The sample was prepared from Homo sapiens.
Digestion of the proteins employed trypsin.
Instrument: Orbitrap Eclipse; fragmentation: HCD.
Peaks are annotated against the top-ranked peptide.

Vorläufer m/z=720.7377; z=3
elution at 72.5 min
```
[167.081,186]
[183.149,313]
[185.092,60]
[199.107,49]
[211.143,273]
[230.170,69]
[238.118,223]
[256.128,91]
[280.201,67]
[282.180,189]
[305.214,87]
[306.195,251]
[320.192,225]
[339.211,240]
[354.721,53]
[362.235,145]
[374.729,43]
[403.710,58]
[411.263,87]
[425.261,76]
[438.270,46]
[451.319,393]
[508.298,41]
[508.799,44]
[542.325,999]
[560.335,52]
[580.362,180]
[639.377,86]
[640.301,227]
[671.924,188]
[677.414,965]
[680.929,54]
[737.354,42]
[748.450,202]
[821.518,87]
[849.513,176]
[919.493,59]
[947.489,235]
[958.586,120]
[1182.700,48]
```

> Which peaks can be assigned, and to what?
y1 +K[TMTpro] (451.319); y2 +E (580.362); y3 +P (677.414); y3^2+ (339.211); y4 +A (748.450); y4^2+ (374.729); y6 +PL (958.586); b1 +[TMTpro]-G (362.235); b3 +PT[Phospho] (640.301); b4 +P (737.354); b6 +PL (947.489); b3-H3PO4 (542.325); b4-H3PO4 (639.377); b6-H3PO4 (849.513); a6 (919.493); int PS-H2O (167.081); int PL-CO (183.149); int PS (185.092); int PL (211.143); int PSA-H2O (238.118); int PSA (256.128); int APL (282.180); whole tag (305.214)

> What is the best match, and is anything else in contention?
[TMTpro]-GPT[Phospho]PPLPSAPLAPEK[TMTpro]
Probability: 0.99
Competing matches: none found

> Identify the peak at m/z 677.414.
Assignment for m/z 677.414: y3, i.e. the last 3 residues (PEK), charge 1+.